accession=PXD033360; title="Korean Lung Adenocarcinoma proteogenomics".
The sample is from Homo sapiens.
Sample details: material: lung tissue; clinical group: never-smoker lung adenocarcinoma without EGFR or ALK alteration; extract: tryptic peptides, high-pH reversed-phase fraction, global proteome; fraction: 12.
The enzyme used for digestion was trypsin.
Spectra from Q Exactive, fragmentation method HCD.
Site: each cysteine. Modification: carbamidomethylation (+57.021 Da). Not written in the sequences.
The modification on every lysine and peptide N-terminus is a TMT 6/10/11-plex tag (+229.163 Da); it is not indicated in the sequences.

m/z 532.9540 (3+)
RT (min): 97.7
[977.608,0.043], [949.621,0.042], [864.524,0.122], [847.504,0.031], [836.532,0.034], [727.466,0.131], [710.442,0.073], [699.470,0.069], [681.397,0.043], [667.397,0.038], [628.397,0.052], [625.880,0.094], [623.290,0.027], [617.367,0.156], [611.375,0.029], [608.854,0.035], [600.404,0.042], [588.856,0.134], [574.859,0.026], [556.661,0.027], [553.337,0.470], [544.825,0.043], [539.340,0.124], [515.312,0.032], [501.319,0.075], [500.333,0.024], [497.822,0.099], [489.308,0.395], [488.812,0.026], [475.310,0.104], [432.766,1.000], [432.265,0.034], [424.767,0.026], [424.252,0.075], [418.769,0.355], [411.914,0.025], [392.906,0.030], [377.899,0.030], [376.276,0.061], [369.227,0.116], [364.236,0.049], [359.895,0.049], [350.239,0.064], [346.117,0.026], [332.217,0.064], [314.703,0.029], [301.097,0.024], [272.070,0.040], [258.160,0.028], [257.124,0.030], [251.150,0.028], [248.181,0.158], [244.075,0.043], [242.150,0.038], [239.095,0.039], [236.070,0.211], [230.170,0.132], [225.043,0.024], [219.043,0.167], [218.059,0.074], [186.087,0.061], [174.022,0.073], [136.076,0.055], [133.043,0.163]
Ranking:
  REIVHIQAGQCG 50%
  REIVHLQAGQCG 50%
Fragment matches, assuming the first: C(cam) immonium 133.043, internal GQ 186.087, y2-H2O 218.059, tag ion 230.170, y2 236.070, internal IQ 242.150, internal HI 251.150, internal QAG 257.124, b2(2+) 258.160, b3(2+) 314.703, y3-H2O 346.117, b4(2+) 364.236, b5-NH3(2+) 424.252, b5(2+) 432.766, b6(2+) 489.308, b2 515.312, b7-NH3(2+) 544.825, b7(2+) 553.337, b8(2+) 588.856, a3 600.404, b9-NH3(2+) 608.854, b3-NH3 611.375, b9(2+) 617.367, b3 628.397, b10(2+) 681.397, a4 699.470, b4-NH3 710.442, b4 727.466, a5 836.532, b5-NH3 847.504, b5 864.524, b6 977.608